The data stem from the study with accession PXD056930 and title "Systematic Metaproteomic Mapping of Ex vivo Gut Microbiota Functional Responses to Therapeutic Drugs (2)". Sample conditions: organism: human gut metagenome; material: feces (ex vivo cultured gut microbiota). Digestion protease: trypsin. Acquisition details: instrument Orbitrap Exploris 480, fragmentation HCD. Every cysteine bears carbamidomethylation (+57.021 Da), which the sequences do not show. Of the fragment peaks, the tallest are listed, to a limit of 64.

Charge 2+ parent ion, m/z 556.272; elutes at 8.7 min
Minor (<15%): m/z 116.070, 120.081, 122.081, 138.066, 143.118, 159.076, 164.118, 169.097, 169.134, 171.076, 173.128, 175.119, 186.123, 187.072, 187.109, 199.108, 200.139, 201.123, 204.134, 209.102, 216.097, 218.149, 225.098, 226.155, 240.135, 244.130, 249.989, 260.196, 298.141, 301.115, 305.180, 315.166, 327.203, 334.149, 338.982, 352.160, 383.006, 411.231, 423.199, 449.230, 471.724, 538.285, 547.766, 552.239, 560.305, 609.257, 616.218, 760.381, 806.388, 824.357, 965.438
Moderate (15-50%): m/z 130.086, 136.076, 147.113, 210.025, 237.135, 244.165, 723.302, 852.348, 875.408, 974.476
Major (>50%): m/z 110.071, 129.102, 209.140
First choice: HVDAEGNEIK, probability 0.99
Modified residues: none
Elemental formula: C46H74N14O18
Monoisotopic mass: 1110.5306 Da
Backbone bonds with an ion: 9 of 9
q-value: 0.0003
Neutral mass: 1110.529 Da
Stretches of unproven order: none
Peak labels: {"imm H": 110.07, "a2": 209.14, "y1-18": 129.10, "y1": 147.11, "y8": 875.41, "b2": 237.14, "b8": 852.35, "y1-17": 130.09, "y9": 974.48, "b7": 723.30, "y2": 260.20, "b5": 552.24, "y7": 760.38, "y5": 560.31, "b3": 352.16, "a8": 824.36, "b4": 423.20, "internal-DA": 187.07, "internal-DA-28": 159.08, "b6": 609.26, "b9": 965.44, "internal-EGN": 301.12, "precursor-17(2+)": 547.77, "b3-18": 334.15}